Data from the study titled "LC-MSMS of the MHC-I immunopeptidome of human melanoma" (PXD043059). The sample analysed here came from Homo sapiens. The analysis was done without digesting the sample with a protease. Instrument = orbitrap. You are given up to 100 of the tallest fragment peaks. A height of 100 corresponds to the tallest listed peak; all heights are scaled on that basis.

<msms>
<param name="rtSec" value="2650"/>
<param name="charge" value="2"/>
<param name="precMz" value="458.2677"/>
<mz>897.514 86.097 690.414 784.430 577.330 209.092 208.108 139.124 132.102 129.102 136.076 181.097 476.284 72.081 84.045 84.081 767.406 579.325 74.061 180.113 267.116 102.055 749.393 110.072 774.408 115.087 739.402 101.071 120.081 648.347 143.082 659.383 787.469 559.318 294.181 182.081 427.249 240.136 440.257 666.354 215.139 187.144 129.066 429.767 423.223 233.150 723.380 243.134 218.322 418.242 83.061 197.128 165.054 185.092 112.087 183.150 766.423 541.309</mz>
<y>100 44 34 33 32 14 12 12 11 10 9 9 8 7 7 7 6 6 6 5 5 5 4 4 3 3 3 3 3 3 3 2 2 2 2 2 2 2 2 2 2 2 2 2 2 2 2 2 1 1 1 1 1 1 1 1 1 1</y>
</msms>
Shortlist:
- QPITRSTL (0.99)
Theoretical neutral mass: 914.5185 Da
Intensity explained: 50%
Bonds covered: 6 of 7
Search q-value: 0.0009
Organism: Homo sapiens
Neutral mass: 914.521 Da
Peak assignments:
| m/z | ion |
|---|---|
| 74.061 | imm. T |
| 84.045 | imm. Q-17 |
| 86.097 | imm. L/I |
| 101.071 | a1 |
| 112.087 | imm. R-17 |
| 132.102 | y1 |
| 208.108 | b2-18 |
| 209.092 | b2-17 |
| 215.139 | y2-18 |
| 233.150 | y2 |
| 423.223 | b4-17 |
| 476.284 | y4 |
| 559.318 | y5-18 |
| 577.330 | y5 |
| 579.325 | b5-17 |
| 666.354 | b6-17 |
| 690.414 | y6 |
| 766.423 | b7-18 |
| 767.406 | b7-17 |
| 784.430 | b7 |
| 787.469 | y7 |